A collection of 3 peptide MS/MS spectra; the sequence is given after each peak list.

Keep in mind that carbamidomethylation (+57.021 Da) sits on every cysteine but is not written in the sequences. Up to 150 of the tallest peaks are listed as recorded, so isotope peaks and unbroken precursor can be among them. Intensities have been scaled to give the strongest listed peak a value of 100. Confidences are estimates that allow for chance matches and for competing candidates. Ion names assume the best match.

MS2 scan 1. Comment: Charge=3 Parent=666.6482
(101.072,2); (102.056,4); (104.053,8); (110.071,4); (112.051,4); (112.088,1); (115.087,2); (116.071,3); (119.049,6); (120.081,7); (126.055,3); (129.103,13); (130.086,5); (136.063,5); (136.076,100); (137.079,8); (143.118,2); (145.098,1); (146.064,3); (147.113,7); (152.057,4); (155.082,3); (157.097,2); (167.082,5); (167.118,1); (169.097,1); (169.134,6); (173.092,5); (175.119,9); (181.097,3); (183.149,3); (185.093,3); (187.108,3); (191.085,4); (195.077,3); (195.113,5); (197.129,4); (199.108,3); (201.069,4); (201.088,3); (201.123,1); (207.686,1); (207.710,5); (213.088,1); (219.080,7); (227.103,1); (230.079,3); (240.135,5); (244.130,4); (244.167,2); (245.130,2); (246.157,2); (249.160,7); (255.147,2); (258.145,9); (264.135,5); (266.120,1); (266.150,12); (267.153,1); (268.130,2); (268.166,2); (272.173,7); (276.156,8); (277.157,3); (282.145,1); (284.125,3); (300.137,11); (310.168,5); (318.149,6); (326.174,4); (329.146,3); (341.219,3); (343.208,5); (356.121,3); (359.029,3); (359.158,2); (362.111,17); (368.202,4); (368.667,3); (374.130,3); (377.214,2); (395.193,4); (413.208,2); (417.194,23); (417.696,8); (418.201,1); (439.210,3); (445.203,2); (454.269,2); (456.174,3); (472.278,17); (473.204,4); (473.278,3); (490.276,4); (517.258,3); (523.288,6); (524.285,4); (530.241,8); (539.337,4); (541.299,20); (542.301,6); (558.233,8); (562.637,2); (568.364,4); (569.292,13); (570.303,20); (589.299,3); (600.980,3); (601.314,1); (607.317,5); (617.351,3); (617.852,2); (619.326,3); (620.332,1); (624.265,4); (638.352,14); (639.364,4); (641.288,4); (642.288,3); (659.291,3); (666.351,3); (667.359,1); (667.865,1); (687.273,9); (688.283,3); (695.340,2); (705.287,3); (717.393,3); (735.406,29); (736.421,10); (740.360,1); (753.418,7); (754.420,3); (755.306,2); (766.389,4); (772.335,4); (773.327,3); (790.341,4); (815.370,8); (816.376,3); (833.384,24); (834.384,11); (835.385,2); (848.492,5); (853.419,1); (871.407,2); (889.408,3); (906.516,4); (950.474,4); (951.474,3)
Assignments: y1 at 147.11; y2 at 276.16; y4 at 472.28; y6++ at 368.67; y7 at 833.38; y7++ at 417.19; b2 at 219.08; b3 at 318.15; b8 at 790.34; b9 at 889.41; y1-H2O at 129.10; y1-NH3 at 130.09; y2-H2O at 258.15; y4-H2O at 454.27; y5-H3PO4 at 541.30; y6-H3PO4 at 638.35; y7-H3PO4 at 735.41; y7-H2O at 815.37; y7-H3PO4++ at 368.20; y8-H3PO4 at 848.49; b2-H2O at 201.07; b3-H2O at 300.14; b8-H2O at 772.34; b9-H2O at 871.41; a2 at 191.09; GV internal at 157.10; PP-CO internal at 167.12; SV-H2O internal at 169.10; PV-CO internal at 169.13; SV internal at 187.11; PP internal at 195.11; PV internal at 197.13; ND internal at 230.08; SGV internal at 244.13; YL-CO internal at 249.16; YL internal at 277.16; PVE internal at 326.17; VND internal at 329.15; DSGV internal at 359.16; PPS(ph) internal at 362.11; NDSG internal at 374.13; VYLP internal at 473.28; PPS(ph)PV internal at 558.23; PPS(ph)PVE internal at 687.27; immonium E at 102.06; immonium M at 104.05; immonium Y at 136.08; immonium Y M+1 at 137.08; y7++ M+1 at 417.70; y7++ M+2 at 418.20; y5-H3PO4 M+1 at 542.30; y7-H2O M+1 at 816.38; y7 M+1 at 834.38; y7 M+2 at 835.39
Candidate: MSVVNDSGVYLPPS(ph)PVEK (prob. 0.99)

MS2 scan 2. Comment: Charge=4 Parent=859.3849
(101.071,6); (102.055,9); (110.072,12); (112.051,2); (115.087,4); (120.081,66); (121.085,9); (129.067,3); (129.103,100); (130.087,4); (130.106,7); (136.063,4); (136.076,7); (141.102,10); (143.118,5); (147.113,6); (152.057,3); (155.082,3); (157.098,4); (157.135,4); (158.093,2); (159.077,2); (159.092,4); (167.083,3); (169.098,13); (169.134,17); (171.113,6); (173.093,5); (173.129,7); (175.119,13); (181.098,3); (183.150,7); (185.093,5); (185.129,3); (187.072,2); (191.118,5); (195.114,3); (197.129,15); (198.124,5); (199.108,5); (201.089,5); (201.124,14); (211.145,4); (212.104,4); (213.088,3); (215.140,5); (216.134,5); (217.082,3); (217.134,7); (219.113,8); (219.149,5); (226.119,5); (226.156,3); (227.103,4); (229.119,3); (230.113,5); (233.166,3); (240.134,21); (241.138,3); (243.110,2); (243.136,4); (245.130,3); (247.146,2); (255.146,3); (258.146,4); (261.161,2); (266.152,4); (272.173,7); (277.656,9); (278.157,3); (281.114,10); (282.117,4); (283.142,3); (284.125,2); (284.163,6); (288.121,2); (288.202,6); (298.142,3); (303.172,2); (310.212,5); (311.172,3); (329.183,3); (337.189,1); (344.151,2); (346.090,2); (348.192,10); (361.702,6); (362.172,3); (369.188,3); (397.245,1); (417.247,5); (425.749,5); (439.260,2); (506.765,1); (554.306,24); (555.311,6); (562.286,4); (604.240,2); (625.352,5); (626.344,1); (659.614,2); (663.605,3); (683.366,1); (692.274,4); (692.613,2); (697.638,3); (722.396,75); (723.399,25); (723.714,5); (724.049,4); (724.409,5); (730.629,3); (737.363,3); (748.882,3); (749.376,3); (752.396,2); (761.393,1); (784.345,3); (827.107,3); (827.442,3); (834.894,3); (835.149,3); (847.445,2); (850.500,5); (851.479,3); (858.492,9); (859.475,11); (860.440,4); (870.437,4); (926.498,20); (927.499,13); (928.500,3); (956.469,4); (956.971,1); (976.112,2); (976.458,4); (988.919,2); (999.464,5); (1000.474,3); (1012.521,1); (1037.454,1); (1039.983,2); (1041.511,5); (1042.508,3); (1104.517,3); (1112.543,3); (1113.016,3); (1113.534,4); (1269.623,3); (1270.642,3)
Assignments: y1 at 175.12; y2 at 272.17; y5 at 554.31; y5++ at 277.66; y6 at 625.35; y7 at 722.40; y7++ at 361.70; y8 at 850.50; y8++ at 425.75; y8+++ at 284.16; y13++ at 683.37; y14++ at 748.88; y16++ at 870.44; y18++ at 956.47; b2 at 216.13; b3++ at 157.10; b9 at 999.46; b10 at 1112.54; y1-NH3 at 158.09; y2-NH3 at 255.15; y3-NH3 at 369.19; y21-H3PO4++ at 1113.02; b2-H2O at 198.12; b2-NH3 at 199.11; b7-NH3 at 752.40; precursor-H3PO4++++ at 834.89; APA internal at 240.13; PAP internal at 266.15; PAN internal at 283.14; SEA internal at 288.12; PVL internal at 310.21; AEK-H2O internal at 311.17; AEK internal at 329.18; PAPA internal at 337.19; DDD internal at 346.09; SPVL internal at 397.25; immonium E at 102.06; APA internal M+1 at 241.14; y5++ M+1 at 278.16; y5 M+1 at 555.31; y7 M+1 at 723.40; y7 M+2 at 724.41; precursor-H3PO4++++ M+1 at 835.15; y18++ M+1 at 956.97; b9 M+1 at 1000.47
Candidate: KSPVLEDDDLES(ph)DGDDKMVSEAEKPAPANPR (prob. 0.85) or KSPVLEDDDLESDGDDKMVS(ph)EAEKPAPANPR (prob. 0.05)
The peaks do not settle the modification site.

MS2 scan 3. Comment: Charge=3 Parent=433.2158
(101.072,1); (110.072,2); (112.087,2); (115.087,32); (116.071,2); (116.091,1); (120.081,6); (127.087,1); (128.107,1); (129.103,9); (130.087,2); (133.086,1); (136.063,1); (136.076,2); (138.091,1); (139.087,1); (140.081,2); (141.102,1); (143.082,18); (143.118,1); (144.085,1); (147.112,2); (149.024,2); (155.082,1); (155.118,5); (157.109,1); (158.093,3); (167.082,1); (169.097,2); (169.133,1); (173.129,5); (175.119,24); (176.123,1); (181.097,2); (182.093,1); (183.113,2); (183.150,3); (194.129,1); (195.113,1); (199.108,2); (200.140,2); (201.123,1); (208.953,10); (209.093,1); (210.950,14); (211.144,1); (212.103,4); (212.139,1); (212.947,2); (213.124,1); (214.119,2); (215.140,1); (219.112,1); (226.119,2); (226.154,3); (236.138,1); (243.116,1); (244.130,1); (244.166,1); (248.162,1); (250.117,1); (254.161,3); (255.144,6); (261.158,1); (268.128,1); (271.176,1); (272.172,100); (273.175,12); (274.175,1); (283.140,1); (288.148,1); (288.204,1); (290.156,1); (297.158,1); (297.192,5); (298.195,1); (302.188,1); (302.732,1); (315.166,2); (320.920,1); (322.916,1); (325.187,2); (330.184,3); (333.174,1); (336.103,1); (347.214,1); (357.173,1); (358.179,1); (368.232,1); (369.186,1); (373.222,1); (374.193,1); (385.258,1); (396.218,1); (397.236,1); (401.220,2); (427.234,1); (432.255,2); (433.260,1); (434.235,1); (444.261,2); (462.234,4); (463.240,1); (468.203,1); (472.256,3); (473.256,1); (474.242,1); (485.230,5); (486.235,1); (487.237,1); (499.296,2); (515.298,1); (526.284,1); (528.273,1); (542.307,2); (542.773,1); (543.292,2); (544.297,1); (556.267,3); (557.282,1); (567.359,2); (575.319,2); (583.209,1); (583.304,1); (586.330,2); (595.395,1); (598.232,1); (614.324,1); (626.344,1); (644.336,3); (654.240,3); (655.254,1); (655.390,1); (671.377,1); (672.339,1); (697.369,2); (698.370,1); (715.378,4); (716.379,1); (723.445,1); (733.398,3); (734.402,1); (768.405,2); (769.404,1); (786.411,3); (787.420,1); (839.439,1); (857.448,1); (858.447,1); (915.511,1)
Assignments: y1 at 175.12; y2 at 272.17; y4 at 515.30; y5 at 586.33; y6 at 733.40; b2 at 143.08; b3 at 214.12; y1-H2O at 157.11; y1-NH3 at 158.09; y2-H2O at 254.16; y2-NH3 at 255.14; y3-H2O at 369.19; y8-H3PO4 at 915.51; b7-H3PO4 at 614.32; a2 at 115.09; AK internal at 200.14; FA internal at 219.11; KD internal at 244.13; IF internal at 261.16; AKD internal at 315.17; FAKD internal at 462.23; immonium R-NH3 at 112.09; immonium F at 120.08; a2 M+1 at 116.09; b2 M+1 at 144.09; y1 M+1 at 176.12; y2 M+1 at 273.18; FAKD internal M+1 at 463.24; y6 M+1 at 734.40
Candidate: AAAAS(ph)IFAKDPR (prob. 0.99)

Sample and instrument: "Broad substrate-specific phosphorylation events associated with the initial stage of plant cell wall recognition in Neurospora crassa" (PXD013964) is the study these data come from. This one is from Neurospora crassa. Recorded for this sample: strain: FGSC 2489; genotype: wild type; medium: Vogel's salts, pre-grown on 2% sucrose; treatment: D-glucose; dose: 2 mM; time: 2 minute; extract: IMAC phosphopeptide enrichment. Digestion was done with trypsin. The data come from Q Exactive.